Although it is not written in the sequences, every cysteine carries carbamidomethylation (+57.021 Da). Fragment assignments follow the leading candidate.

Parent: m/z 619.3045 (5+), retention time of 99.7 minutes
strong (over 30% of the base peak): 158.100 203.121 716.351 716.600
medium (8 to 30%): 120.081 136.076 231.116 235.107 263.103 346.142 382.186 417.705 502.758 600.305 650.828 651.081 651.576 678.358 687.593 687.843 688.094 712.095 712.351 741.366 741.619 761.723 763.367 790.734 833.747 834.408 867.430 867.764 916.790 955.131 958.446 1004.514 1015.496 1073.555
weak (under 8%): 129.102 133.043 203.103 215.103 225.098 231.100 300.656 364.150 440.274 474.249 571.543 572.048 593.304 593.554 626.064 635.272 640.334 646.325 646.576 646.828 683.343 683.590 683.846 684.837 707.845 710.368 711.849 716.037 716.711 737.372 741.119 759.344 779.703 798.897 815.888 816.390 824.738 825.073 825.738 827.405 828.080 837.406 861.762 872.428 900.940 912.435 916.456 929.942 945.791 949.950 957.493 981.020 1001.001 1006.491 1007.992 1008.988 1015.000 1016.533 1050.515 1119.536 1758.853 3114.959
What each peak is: immonium F = 120.081, y1-H2O = 129.102, immonium C(cam) = 133.043, immonium Y = 136.076, TE-CO internal = 203.103, a2 = 203.121, VD internal = 215.103, SH internal = 225.098, TE internal = 231.100, b2 = 231.116, AY internal = 235.107, DF internal = 263.103, y4^2 = 300.656, b3 = 346.142, DFT internal = 364.150, y5^2 = 382.186, y6^2 = 417.705, y3 = 440.274, y7^2 = 474.249, y8^2 = 502.758, y4 = 600.305, y18^3 = 716.037, y19^3 = 761.723, y5 = 763.367, y20^3 = 790.734, y21^3 = 833.747, y6 = 834.408, y22^3 = 867.430, y22^3 M+1 = 867.764, y23^3 = 916.456, y23^3 M+1 = 916.790, y16^2 = 981.020, y8 = 1004.514, y17^2 = 1016.533, y18^2 = 1073.555, y9 = 1119.536
Top hit: MVDFTESHNASIMRQLLDGLAYCHRK
Conf.: firm
Mods: only the fixed ones | Chemical formula: C132H210N40O40S3 | Mass error: +2.3 ppm | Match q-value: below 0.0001 | Precursor neutral mass: 3091.486 Da | Residues the ladder does not order: M1-V2, S11-L17, H24-K26

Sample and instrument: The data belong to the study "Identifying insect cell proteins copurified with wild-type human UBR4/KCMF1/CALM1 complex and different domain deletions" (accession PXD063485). In terms of species, the sample is from Trichoplusia ni. Sample conditions: strain: High Five cells; material: purified recombinant human UBR4/KCMF1/CALM1 complex with copurified insect proteins; extract: HisTrap affinity and size-exclusion purification. Digestion enzyme: trypsin. Which instrument and fragmentation? Orbitrap Exploris 480 and HCD.